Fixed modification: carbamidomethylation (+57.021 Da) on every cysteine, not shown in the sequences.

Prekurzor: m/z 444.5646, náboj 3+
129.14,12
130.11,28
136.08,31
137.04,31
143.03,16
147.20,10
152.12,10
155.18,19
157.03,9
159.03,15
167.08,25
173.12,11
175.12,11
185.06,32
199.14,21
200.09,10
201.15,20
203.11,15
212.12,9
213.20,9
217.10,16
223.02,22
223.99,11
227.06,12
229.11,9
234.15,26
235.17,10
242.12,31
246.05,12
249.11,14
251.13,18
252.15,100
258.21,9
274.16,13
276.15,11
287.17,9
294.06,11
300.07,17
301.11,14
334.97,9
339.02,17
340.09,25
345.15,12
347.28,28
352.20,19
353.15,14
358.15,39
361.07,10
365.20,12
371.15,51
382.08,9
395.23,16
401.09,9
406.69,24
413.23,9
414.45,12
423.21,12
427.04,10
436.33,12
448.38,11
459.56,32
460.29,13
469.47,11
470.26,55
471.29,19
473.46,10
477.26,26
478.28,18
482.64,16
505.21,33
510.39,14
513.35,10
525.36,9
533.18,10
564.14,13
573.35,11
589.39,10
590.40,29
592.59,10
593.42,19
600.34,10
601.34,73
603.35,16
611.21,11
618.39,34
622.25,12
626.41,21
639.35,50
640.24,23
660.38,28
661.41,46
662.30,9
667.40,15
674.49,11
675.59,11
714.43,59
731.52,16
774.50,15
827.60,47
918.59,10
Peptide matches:
1. FGYHIIMVEGR[Label:13C(6)15N(4)] (confidence 0.99)
Mods: a heavy SILAC label on R11
Formula: C55[13C]6H92N12[15N]4O15S
Calculated mass: 1330.6731 Da
Mass error: -0.9 ppm
Intensity explained: 28%
Cleavages seen: 7 of 10
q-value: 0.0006
Precursor neutral mass: 1330.672 Da
Residues whose order the peaks leave open: F1-H4
Peak assignments:
601.34 → y(5)
714.43 → y(6)
470.26 → y(4)
371.15 → y(3)
827.60 → y(7)
358.15 → y(6)^2+
618.39 → b(5)
505.21 → b(4)
185.06 → y(1)
136.08 → Y immonium
242.12 → y(2)
167.08 → y(1)-H2O
471.29 → y(4) 13C
414.45 → y(7)^2+

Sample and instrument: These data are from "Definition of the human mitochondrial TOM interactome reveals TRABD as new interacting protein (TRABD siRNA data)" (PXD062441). The origin of the sample is Homo sapiens. Sample details: strain: HEK293 Flp-In T-REx; material: whole cell lysate; medium: SILAC DMEM high glucose with 10% dialyzed FBS; time: 72 h after siRNA transfection; silac mix: TRABD siRNA versus non-targeting siRNA. Protease: trypsin. Acquired on Orbitrap Ascend with HCD. MS2 resolution: low (0.5 m/z tolerance).